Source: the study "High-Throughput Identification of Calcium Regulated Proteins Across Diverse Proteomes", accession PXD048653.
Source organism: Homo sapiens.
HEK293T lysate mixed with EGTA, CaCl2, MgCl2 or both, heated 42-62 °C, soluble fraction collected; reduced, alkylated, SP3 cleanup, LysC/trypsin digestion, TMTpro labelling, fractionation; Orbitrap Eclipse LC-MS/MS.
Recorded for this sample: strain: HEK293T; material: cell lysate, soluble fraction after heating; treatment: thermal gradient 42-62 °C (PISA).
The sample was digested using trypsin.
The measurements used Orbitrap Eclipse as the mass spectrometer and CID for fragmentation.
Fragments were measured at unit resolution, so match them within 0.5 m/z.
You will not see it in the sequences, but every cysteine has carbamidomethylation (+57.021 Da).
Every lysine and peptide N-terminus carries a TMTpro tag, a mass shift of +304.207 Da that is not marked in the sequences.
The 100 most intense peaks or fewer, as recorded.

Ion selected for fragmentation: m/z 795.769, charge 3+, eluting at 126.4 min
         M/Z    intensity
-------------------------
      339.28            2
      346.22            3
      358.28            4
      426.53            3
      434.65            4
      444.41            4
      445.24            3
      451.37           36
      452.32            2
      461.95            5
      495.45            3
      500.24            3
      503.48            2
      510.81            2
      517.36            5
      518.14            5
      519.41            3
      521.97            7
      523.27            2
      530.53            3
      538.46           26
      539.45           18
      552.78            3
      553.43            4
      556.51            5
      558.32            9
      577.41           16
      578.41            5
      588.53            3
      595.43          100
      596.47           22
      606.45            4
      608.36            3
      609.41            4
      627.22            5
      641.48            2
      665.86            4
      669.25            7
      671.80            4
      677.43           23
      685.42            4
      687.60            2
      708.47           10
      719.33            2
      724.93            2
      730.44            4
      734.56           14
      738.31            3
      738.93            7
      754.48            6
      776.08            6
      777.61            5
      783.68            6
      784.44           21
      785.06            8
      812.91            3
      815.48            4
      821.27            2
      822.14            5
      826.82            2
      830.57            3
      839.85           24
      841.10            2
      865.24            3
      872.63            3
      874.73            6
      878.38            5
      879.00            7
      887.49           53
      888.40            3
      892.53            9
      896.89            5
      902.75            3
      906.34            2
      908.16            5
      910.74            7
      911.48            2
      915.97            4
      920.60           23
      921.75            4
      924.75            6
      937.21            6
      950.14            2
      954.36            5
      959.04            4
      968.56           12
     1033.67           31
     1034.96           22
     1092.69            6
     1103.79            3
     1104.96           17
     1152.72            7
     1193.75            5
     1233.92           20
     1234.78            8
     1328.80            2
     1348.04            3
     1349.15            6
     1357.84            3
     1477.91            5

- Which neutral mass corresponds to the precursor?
  Neutral mass = 3 × (m/z − 1.00728) = 2384.285 Da.

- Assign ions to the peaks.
  451.37 [y1 +K], 538.46 [y2 +S], 595.43 [y3 +G], 708.47 [y4 +L], 1152.72 [y8], 641.48 [y9++ +E], 519.41 [b2 +TL], 606.45 [b3 +S], 734.56 [b4 +Q], 920.60 [b5 +W], 1033.67 [b6 +I], 1233.92 [b8 +AE], 839.85 [b12++], 777.61 [y5-H2O], 892.53 [y6-H2O or a5], 452.32 [y1 iso1], 596.47 [y3 iso1], 921.75 [b5 iso1], 1234.78 [b8 iso1]

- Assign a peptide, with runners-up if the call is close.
  TLSQWIAENQDSLGSK
ID confidence: 99%
Competing matches: none found

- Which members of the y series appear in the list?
  y1, y2, y3, y4, y8 and y9.

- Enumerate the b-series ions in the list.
  b2, b3, b4, b5, b6, b8 and b12.